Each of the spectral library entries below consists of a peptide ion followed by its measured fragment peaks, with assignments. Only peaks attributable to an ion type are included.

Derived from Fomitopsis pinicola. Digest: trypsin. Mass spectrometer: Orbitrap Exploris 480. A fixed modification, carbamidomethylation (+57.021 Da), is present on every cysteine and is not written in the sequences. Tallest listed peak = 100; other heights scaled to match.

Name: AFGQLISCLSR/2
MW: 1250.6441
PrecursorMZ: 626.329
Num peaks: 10
120.081 100 imm(F)
175.119 38 y1
186.087 13 internal GQ
191.118 57 a2
219.113 27 b2
622.302 57 y5
735.383 55 y6
848.472 45 y7
1033.541 27 y9
1034.551 31 y9 M+1
Confidence in the match: very high